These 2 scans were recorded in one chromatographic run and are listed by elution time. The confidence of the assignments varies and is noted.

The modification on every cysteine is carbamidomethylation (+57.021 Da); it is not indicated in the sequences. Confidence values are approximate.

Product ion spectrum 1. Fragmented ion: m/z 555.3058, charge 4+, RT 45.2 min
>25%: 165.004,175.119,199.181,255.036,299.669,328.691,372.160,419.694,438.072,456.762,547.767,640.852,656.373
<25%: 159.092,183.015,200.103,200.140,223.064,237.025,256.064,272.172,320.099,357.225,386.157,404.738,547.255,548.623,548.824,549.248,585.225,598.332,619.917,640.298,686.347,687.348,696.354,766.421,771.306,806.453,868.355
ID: AKVPAQANGTPTTKSPAPGAPTR
Confidence in the match: 0.60
Neutral mass: 2217.194 Da
Fragment matches: 175.119 is y1, 200.140 is b2, 299.669 is y6^2, 598.332 is y6, 640.852 is y13^2, 766.421 is y8

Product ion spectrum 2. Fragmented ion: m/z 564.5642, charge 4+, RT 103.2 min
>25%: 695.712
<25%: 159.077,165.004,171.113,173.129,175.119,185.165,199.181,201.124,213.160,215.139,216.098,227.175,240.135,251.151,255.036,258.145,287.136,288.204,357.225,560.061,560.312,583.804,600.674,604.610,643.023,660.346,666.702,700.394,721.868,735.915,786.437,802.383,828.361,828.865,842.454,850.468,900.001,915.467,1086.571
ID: GISAGAVQTAGKKGPQSLFNAPR
Confidence in the match: 0.90
Precursor error: +4.2 ppm
Neutral mass: 2254.228 Da
Fragment matches: 159.077 is internal-SA, 171.113 is b2, 173.129 is internal-IS-CO, 175.119 is y1, 201.124 is internal-IS, 216.098 is internal-QS, 240.135 is b3-H2O, 258.145 is b3, 287.136 is internal-SAGA, 560.061 is precursor-H2O^4, 560.312 is precursor-NH3^4, 643.023 is y19^3, 666.702 is y20^3, 695.712 is y21^3, 700.394 is y13^2, 735.915 is y14^2, 786.437 is y15^2, 850.468 is y16^2, 900.001 is b19^2, 915.467 is y8-NH3, 1086.571 is y10

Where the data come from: Material from Homo sapiens was analysed. The proteins had been digested by trypsin. How were the spectra acquired? On Orbitrap Exploris 480, using HCD.